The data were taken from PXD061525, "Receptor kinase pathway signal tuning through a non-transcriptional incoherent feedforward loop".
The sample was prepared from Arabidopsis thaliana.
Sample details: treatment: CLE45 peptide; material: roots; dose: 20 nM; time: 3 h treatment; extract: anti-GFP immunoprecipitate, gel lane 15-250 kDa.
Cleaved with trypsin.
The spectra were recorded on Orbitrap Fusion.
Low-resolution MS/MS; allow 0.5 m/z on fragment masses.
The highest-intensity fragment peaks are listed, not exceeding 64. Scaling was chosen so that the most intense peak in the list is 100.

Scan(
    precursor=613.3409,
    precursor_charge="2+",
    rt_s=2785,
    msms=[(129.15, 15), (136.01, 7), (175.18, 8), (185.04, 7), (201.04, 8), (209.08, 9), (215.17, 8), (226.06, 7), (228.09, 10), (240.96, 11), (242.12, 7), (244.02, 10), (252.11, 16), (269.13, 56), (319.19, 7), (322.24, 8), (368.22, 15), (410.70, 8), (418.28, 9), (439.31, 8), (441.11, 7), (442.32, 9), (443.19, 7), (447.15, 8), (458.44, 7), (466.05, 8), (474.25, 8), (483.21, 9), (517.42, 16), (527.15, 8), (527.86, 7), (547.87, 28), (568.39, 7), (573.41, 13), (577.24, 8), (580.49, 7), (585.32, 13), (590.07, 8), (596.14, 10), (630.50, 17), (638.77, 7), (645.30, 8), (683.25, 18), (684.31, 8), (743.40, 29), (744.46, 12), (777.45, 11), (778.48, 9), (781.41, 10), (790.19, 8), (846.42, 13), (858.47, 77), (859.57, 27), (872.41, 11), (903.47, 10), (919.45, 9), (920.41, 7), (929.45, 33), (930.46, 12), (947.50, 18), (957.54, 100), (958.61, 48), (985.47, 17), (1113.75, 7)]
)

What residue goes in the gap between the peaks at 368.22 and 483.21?
Subtraction gives 114.99, which matches the residue mass of aspartate (D) (115.03).

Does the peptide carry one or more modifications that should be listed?
Negative.

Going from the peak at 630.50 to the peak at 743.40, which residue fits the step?
They sit 112.90 apart, and that matches leucine or isoleucine (L/I) (residue mass 113.08).

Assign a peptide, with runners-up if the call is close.
MHVDLLVVGSR (99%)

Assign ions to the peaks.
175.18: y1
240.96: a2
269.13: b2
319.19: y3
368.22: b3
418.28: y4
483.21: b4
517.42: y5
547.87: y10++
568.39: a5
596.14: b5
630.50: y6
743.40: y7
744.46: y7 isotope
858.47: y8
859.57: y8 isotope
957.54: y9
958.61: y9 isotope

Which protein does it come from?
AT3G11930 protein (At3g11930, B9DG73), residues 154 to 164 (not unique: other genes encoding it, 3).

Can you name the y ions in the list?
y1, y3, y4, y5, y6, y7, y8, y9 and y10.

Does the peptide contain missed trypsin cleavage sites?
There are none.

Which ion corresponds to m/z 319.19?
m/z 319.19, ion y3, the last 3 residues (GSR), charge 1+.